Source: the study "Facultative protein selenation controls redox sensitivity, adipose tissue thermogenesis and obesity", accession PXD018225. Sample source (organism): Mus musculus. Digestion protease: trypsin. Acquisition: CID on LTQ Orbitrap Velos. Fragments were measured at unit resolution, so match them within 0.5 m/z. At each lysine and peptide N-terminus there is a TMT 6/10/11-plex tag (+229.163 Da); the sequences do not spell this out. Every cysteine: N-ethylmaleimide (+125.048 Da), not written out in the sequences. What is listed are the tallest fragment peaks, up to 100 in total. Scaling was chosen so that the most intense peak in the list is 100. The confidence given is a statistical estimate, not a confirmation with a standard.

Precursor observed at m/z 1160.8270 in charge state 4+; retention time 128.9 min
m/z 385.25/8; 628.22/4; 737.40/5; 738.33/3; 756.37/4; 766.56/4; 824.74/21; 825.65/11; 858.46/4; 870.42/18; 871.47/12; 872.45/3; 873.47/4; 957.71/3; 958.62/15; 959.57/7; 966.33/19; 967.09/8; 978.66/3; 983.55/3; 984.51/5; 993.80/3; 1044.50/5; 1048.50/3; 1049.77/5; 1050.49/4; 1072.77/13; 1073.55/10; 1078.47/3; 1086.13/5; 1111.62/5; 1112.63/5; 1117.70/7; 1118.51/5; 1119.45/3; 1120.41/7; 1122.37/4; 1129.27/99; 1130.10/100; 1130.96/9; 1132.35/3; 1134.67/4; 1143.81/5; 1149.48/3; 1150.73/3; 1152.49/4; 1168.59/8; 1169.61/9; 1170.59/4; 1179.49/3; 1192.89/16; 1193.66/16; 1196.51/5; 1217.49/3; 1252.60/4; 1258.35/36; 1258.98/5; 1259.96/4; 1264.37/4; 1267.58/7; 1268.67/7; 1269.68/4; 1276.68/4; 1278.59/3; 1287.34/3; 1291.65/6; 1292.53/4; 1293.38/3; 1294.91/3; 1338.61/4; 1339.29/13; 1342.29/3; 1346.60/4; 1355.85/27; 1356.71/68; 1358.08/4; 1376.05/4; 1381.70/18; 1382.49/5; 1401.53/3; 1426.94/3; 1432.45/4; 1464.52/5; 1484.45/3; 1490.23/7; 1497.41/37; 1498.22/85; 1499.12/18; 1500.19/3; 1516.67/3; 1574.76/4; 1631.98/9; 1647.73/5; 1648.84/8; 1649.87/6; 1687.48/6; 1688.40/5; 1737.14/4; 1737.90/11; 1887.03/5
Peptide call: VNEDTMEPLRDSEGLCIPCQPGEPGLLVGQINQQDPLR
Conf.: firm
Runners-up: none in contention
Modified residues: only the fixed ones
Theoretical neutral mass: 4639.2560 Da
Backbone bonds with an ion: 16 of 37
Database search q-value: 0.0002
Protein's organism: Mus musculus
Residues whose order the peaks leave open: V1-E7, P8-L9, R10-L15, P18-C19, P21-E23, P24-L27, Q34-D35, P36-R38
What each peak is:
| m/z | ion |
|---|---|
| 385.25 | y3 |
| 628.22 | y5 |
| 756.37 | y6 |
| 824.74 | y15++ |
| 870.42 | y7 |
| 871.47 | y7 iso1 |
| 958.62 | b15++ |
| 966.33 | y18++ or y8-NH3 |
| 983.55 | y8 |
| 1048.50 | b7 |
| 1072.77 | b16++ |
| 1111.62 | y9 |
| 1129.27 | b17++ |
| 1168.59 | y10 |
| 1192.89 | y21++ |
| 1258.35 | b9 |
| 1267.58 | y11 |
| 1291.65 | b19++ |
| 1355.85 | b20++ |
| 1497.41 | b23++ |
| 1687.48 | b27++ |